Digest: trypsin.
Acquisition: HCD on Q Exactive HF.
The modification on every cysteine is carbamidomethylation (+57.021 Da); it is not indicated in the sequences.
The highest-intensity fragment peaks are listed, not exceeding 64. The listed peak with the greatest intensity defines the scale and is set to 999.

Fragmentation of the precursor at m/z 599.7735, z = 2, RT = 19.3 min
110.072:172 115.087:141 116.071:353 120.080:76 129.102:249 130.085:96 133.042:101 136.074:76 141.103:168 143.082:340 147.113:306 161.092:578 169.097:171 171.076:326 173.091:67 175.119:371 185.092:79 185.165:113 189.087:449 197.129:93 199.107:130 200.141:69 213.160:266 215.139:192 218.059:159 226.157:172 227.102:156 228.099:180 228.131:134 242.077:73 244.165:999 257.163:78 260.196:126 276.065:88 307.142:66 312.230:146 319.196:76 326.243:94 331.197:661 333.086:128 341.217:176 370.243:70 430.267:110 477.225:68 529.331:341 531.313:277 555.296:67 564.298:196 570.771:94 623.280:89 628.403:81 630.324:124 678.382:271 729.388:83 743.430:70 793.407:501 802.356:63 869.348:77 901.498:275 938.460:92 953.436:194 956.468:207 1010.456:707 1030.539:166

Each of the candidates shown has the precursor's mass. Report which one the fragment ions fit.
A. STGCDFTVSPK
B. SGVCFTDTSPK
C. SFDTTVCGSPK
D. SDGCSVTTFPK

A. b and y ion matches: 11 for A, 3 for B, 3 for C and 2 for D.

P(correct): 99%
Assignments:
y1	147.113
y2	244.165
y3	331.197
y4	430.267
y5	531.313
y6	678.382
y7	793.407
y8	953.436
y8 2+	477.225
y9	1010.456
b2	189.087
y1-H2O	129.102
y1-NH3	130.085
y2-H2O	226.157
b2-H2O	171.076
b3-H2O	228.099
a2	161.092
int(SP)	185.092
int(GC)	218.059
int(CD)	276.065
int(GCD)	333.086
imm. F	120.080
imm. C(cam)	133.042
Likely interfering peptide: APEGTDVPLTAK (2+, m/z 599.82): b2 169.097, y3 319.196, y5 529.331, y6 628.403, y7 743.430, y9 901.498, y10 1030.539